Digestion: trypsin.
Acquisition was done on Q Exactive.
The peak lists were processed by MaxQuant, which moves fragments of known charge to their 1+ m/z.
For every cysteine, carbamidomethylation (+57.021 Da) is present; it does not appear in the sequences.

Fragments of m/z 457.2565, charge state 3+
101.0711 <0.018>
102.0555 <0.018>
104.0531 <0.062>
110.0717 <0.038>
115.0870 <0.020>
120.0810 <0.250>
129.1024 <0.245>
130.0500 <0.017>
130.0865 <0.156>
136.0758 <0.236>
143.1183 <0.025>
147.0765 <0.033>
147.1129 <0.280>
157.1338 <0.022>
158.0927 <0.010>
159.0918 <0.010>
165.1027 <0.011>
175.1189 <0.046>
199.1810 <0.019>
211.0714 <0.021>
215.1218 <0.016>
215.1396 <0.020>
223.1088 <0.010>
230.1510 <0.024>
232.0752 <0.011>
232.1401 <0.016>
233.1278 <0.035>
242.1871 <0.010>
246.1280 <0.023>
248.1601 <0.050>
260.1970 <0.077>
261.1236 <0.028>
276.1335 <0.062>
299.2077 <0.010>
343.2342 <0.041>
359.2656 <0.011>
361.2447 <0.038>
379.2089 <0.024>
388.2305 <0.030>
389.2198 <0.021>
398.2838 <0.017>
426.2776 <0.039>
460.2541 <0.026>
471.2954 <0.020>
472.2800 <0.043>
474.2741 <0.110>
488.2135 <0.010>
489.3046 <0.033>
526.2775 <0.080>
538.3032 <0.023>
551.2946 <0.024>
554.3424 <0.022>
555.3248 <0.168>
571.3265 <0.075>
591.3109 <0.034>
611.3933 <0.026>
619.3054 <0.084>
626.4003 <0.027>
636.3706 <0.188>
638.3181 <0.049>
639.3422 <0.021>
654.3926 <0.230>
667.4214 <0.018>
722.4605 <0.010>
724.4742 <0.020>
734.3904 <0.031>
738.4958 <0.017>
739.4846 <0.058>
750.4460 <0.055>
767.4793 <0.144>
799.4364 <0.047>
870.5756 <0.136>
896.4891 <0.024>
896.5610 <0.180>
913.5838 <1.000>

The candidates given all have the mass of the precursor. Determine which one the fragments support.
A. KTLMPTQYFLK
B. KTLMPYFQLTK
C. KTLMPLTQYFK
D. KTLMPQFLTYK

Option B.

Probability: 99%
Identified fragments: y1 = 147.1129, immonium F = 120.0810, y1-H2O = 129.1024, immonium Y = 136.0758, y5 = 636.3706, y1-NH3 = 130.0865, b4 = 474.2741, b5 = 571.3265, immonium M = 104.0531, y2 = 248.1601, y6 = 799.4364, y4-NH3 = 472.2800, b3 = 343.2342, y3 = 361.2447, y4 = 489.3046, b6 = 734.3904, y7 = 896.4891, b2 = 230.1510, int. FQL = 389.2198, y4-H2O = 471.2954, immonium Q = 101.0711